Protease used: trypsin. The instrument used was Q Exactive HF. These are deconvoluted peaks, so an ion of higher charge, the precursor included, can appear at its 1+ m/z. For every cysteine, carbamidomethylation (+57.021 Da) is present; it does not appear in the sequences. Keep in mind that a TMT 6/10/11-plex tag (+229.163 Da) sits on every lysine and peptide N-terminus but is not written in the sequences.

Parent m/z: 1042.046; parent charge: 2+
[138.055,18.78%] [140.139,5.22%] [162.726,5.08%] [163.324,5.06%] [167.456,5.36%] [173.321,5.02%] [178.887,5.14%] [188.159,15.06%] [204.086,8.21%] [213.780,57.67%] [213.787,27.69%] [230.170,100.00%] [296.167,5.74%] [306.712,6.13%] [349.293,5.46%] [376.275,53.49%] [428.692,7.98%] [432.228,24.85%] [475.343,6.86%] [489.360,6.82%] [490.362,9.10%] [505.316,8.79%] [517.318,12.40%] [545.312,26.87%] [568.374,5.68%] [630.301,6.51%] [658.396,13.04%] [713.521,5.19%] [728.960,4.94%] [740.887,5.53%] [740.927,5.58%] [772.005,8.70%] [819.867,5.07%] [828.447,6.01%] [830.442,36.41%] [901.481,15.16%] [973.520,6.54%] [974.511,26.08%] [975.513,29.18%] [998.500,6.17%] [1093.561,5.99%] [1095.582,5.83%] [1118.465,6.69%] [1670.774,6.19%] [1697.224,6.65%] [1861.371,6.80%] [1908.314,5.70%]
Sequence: DSIIGDAAHPEGWEK (prob. 99%)
PTMs: only the fixed ones | Elemental formula: C87[13C]8H145N21[15N]2O29 | Calculated monoisotopic mass: 2082.0788 Da | Intensity explained: 53% | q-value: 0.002 | Measured neutral mass: 2082.077 Da | Residues the ladder does not order: D1-S2, G5-D6, A8-H9, P10-W13
Fragment matches:
tag ion	230.170
y1	376.275
b2	432.228
y2	505.316
a3	517.318
b3	545.312
b4	658.396
b6	830.442
b7	901.481
y6	974.511
y6 iso1	975.513
y7-H2O	1093.561